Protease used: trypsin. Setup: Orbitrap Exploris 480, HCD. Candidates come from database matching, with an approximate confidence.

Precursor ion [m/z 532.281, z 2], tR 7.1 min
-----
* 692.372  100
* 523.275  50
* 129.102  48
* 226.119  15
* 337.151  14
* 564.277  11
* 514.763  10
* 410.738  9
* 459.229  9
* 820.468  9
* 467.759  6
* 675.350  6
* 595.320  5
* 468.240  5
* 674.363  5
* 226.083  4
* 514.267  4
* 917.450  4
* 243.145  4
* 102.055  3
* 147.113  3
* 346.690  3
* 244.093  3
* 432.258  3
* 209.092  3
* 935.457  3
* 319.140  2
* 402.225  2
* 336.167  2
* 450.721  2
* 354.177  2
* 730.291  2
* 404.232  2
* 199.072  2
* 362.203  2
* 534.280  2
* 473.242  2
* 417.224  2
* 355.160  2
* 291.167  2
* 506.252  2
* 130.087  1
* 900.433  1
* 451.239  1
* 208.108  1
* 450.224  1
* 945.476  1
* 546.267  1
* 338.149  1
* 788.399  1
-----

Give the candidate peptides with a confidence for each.
ENKPYREK
Estimated confidence: secure, 99%

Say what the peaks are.
102.055 is a1; 129.102 is y1-H2O; 130.087 is y1-NH3; 147.113 is y1; 226.083 is b2-H2O; 226.119 is b4-H2O^2; 243.145 is internal NK; 244.093 is b2; 346.690 is y5^2; 354.177 is b3-H2O; 355.160 is b3-NH3; 402.225 is y6-NH3^2; 410.738 is y6^2; 417.224 is internal PYR; 432.258 is y3; 450.224 is b7-H2O^2; 459.229 is b7^2; 467.759 is y7^2; 523.275 is precursor-H2O^2; 546.267 is internal PYRE; 595.320 is y4; 674.363 is y5-H2O; 675.350 is y5-NH3; 692.372 is y5; 788.399 is b6; 820.468 is y6; 917.450 is b7

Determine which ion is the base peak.
At m/z 692.372: y5, corresponding to the last 5 residues (PYREK), charge 1+.

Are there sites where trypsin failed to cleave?
Cleavage was missed after R6, for a total of 1.

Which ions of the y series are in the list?
y1, y3, y4, y5, y6 and y7.

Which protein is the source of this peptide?
beta-N-acetylhexosaminidase (Amuc_1032, B2UQX3), residues 488 to 495.